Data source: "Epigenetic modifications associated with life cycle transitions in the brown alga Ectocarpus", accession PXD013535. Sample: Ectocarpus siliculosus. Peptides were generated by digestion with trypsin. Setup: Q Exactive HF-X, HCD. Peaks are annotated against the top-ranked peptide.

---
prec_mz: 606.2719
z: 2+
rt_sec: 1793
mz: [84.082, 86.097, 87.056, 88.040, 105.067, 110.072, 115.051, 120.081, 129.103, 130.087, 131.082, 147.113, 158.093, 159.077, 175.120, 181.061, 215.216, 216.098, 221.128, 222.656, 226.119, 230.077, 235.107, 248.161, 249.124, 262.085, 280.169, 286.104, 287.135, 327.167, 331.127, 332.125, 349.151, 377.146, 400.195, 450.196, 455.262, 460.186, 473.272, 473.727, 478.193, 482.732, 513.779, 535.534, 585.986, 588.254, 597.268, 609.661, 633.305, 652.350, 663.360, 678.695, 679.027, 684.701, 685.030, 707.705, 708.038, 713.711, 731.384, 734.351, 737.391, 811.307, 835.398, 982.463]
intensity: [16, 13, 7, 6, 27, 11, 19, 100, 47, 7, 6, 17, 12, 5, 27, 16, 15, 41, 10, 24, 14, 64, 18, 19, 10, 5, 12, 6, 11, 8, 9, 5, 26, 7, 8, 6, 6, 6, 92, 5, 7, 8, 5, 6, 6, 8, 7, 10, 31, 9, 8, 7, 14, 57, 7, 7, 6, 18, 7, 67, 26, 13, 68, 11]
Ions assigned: 147.113 (y1 +K) | 248.161 (y2 +T) | 473.272 (y5 +PGA) | 633.305 (y6 +C(+57.02)) | 734.351 (y7 +T) | 835.398 (y8 +T) | 982.463 (y9 +F) | 115.051 (b2 +GG) | 230.077 (b3 +D) | 377.146 (b4 +F) | 478.193 (b5 +T) | 129.103 (y1-18) | 130.087 (y1-17) | 455.262 (y5-18) | 482.732 (y9-18^2) | 460.186 (b5-18) | 87.056 (a2) | 349.151 (a4) | 450.196 (a5) | 597.268 (prec-18^2) | 221.128 (int FT-28) | 226.119 (int PGA) | 249.124 (int FT) | 262.085 (int TC(+57.02)) | 327.167 (int PGAT) | 84.082 (immonium K-17) | 88.040 (immonium D) | 120.081 (immonium F)
Shortlist:
  GGDFTTC(+57.02)PGATK: secure, 99%
Mods: carbamidomethylation on C7
Elemental formula: C50H78N14O19S
Monoisotopic mass: 1210.5288 Da
Cleavages seen: 8 of 11
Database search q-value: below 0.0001
From protein: Uncharacterized protein (Esi_0949_0001, D7G946)
Neutral mass: 1210.529 Da